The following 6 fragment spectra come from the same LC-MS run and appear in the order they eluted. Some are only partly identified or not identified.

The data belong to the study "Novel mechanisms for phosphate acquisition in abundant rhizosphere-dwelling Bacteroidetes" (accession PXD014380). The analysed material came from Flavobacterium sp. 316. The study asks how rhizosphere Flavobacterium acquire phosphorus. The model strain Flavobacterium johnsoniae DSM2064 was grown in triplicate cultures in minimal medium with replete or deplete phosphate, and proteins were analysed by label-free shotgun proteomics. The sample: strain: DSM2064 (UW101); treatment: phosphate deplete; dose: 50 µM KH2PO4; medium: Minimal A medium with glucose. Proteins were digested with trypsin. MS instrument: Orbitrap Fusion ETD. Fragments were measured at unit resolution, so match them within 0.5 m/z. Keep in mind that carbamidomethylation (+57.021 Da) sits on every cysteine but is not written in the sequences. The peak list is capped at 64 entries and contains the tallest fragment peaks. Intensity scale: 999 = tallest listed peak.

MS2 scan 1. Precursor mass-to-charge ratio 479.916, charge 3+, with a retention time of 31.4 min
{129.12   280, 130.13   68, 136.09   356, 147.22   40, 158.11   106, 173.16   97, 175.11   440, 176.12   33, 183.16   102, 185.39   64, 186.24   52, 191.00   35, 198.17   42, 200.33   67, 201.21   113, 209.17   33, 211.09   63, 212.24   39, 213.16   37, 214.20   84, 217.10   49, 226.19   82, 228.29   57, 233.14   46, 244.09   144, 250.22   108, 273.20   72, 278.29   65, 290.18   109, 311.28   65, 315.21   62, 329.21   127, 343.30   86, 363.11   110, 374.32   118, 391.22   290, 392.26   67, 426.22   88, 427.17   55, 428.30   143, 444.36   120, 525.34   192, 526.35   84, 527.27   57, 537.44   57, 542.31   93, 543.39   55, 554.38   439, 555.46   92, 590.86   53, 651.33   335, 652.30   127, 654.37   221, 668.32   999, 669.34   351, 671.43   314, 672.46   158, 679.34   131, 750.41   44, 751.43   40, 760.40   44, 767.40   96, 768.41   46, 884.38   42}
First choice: no reliable match

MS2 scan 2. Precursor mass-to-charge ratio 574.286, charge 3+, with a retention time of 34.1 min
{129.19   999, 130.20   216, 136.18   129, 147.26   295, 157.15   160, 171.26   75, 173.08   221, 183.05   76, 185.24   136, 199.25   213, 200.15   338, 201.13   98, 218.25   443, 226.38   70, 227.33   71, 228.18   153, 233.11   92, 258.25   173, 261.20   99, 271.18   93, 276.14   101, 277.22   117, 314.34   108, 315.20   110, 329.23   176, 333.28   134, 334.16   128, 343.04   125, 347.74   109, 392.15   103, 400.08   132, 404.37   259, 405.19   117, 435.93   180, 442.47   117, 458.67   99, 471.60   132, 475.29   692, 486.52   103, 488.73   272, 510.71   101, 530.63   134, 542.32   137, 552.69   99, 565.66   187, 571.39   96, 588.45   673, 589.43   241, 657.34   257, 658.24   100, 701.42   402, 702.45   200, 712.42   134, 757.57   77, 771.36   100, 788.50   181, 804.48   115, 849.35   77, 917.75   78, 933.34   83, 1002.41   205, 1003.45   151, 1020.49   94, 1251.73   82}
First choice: AKAEAADM[Oxidation]Q[Deamidated]SILAADAK
Match probability: 99%
Alternative assignments: none
Formula: C71H121N19O28S
Fragment annotation: 129.19 y1-H2O, 136.18 b3^2, 147.26 y1, 183.05 b2-NH3, 200.15 b2, 218.25 y2, 227.33 b5-H2O^2, 271.18 b3, 315.20 y3-H2O, 329.23 b7^2, 333.28 y3, 404.37 y4, 475.29 y5, 510.71 b10^2, 542.32 b6, 571.39 y6-NH3, 588.45 y6, 589.43 y6 M+1, 657.34 b7, 658.24 b7 M+1, 701.42 y7, 702.45 y7 M+1, 788.50 y8, 804.48 b8, 933.34 b9, 1002.41 b10-H2O, 1003.45 b10-H2O M+1, 1020.49 b10

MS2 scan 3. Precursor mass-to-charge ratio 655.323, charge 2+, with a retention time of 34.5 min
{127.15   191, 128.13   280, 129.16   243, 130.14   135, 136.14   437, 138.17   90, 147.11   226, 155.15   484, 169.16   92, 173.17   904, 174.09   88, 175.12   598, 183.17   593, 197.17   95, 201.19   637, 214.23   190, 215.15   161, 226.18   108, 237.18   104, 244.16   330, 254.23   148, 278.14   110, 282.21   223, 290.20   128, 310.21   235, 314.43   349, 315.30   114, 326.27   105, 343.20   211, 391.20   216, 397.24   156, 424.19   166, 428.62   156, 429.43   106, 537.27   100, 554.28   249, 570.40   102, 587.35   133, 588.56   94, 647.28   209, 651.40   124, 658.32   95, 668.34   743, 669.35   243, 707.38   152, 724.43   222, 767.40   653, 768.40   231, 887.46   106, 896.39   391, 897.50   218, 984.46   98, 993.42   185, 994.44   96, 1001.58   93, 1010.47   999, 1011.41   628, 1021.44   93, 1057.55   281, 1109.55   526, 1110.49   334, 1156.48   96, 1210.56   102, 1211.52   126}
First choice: unidentified

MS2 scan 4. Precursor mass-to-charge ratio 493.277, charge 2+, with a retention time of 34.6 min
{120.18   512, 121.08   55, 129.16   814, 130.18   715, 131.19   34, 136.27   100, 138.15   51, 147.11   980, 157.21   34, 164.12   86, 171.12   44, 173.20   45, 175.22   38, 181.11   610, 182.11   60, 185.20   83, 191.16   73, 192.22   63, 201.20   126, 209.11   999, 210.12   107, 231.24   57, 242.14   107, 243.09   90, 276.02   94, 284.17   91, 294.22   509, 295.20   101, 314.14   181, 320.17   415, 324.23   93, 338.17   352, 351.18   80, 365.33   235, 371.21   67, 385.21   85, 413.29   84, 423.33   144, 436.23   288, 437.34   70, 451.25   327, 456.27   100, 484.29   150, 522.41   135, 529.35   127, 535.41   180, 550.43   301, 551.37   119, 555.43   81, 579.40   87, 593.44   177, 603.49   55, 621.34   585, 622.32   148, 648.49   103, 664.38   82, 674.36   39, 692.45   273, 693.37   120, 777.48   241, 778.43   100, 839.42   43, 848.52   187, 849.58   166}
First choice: unidentified

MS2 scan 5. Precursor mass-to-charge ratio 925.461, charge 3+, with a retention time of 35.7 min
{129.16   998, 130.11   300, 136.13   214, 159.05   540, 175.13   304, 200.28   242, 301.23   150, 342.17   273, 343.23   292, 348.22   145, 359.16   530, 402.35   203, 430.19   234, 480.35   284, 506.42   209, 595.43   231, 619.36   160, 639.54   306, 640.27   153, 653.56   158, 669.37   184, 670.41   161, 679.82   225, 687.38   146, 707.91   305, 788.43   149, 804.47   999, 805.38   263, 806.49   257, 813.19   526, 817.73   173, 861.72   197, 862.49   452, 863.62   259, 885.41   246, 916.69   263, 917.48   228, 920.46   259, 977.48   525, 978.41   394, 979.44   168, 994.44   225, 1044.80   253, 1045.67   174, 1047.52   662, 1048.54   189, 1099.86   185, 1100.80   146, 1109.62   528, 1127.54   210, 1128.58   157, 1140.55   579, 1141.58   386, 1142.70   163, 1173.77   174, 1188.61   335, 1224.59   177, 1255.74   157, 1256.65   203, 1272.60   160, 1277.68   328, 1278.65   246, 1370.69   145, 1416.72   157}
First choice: WGDAKETYAKPLHHYN[Deamidated]GSVIYPAR
Match probability: 98%
Alternative assignments: none
Formula: C128H184N34O36
Fragment annotation: 136.13 immonium Y, 159.05 immonium W, 175.13 y1, 343.23 y3, 359.16 b3, 430.19 b4, 506.42 y4, 619.36 y5, 639.54 y11^2, 669.37 b6-H2O, 687.38 b6, 707.91 y12^2, 788.43 b7 or y7-NH3, 813.19 y14^2, 862.49 y8, 863.62 y8 M+1, 977.48 y9, 978.41 y9 M+1, 994.44 a9 or y17^2, 1044.80 y18^2, 1140.55 y10, 1141.58 y10 M+1, 1277.68 y11, 1278.65 y11 M+1

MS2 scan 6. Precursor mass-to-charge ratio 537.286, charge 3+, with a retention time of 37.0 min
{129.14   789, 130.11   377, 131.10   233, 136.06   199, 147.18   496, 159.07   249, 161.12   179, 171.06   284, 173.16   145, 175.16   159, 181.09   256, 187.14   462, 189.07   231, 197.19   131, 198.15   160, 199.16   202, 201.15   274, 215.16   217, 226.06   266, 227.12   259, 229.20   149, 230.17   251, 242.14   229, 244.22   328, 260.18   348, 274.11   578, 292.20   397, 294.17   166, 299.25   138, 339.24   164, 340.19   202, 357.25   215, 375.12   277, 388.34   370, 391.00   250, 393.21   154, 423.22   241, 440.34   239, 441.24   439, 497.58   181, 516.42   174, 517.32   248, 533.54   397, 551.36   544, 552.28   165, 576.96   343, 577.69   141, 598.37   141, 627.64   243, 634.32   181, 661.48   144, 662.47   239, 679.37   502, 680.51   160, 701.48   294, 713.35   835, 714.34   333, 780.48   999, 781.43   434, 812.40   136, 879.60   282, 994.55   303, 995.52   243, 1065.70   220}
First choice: no reliable match